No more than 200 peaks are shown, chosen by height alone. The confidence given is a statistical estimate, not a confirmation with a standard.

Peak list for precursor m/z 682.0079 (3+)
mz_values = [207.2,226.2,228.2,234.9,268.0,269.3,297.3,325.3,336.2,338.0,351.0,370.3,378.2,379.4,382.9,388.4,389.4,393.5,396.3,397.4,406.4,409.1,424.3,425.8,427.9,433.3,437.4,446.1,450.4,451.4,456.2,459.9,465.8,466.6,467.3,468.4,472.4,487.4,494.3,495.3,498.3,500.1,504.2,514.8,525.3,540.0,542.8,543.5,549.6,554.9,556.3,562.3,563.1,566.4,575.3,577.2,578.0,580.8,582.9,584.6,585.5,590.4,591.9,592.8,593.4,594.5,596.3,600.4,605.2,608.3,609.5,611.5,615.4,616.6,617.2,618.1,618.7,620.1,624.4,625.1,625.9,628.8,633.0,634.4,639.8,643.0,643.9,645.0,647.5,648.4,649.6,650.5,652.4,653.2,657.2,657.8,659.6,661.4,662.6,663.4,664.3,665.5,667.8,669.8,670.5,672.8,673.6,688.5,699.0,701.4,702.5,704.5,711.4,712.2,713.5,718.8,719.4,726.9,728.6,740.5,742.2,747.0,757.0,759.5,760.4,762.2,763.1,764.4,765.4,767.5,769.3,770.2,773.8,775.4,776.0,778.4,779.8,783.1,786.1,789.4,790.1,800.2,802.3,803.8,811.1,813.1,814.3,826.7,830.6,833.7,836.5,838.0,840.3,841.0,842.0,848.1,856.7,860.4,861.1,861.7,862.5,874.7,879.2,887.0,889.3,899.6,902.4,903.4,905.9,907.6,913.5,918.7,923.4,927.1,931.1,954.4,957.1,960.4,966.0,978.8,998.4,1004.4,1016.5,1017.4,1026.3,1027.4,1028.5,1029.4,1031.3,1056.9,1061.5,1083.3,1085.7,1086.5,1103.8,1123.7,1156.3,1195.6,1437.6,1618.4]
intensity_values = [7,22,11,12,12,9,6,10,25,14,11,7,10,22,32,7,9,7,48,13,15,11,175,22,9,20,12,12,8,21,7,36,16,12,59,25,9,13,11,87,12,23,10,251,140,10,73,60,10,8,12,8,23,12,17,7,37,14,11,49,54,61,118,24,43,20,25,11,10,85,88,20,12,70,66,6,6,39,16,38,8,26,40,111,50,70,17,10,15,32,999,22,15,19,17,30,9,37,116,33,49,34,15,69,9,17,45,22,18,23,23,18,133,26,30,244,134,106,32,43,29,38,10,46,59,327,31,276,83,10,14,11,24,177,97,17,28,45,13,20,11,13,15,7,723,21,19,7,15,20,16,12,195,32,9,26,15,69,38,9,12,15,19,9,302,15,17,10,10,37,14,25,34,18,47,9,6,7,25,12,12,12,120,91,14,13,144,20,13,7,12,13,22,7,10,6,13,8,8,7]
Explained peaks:
- y5, 525.3
- y6 +A, 596.3
- y8 +PA, 764.4
- y10 +PS(ph), 1028.5
- y10++, 514.8
- y13++ +ART(ph), 718.8
- y14++ +L, 775.4
- y15++ +A, 811.1
- y16++ +V, 860.4
- y17++ +G, 889.3
- b5, 424.3
- b6 +A, 495.3
- b7 +L, 608.3
- b10 +ART(ph), 1016.5
- b15++, 760.4
- y12-H3PO4++, 634.4
- y13-H3PO4++, 669.8
- y14-H3PO4++, 726.9
- y15-H3PO4++, 762.2
- y17-H3PO4++, 840.3
- b7-H2O, 590.4
- b8-H2O, 661.4
- b10-H3PO4++, 459.9
- b12-H3PO4++, 591.9
- b15-H3PO4++, 711.4
- a6, 467.3
- prec-H3PO4+++, 649.6
- y8 13C, 765.4
- b10 13C, 1017.4
- y10 13C, 1029.4
Match: GPLGVALART(ph)PS(ph)PAAGPVPR
Conf.: 99%
PTMs: phosphorylation on T10 and phosphorylation on S12; Formula: C84H144N26O29P2; Calculated mass: 2043.0068 Da; Source protein: Inactive phospholipase C-like protein 2 (Plcl2, Q8K394); Position in protein: 76-95; Order not shown by the fragments: G1-L3, A8-T10, P11-S12, P13-A14, G16-R20

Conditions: Organism(s): Mus musculus. Recorded for this sample: run type: fraction series; material: testis; extract: phosphopeptides, SCX-IMAC enrichment; fraction: 5. Digested with trypsin. How were the spectra acquired? On LTQ Orbitrap, using CID. Expect fragment mass errors of up to 0.5 m/z.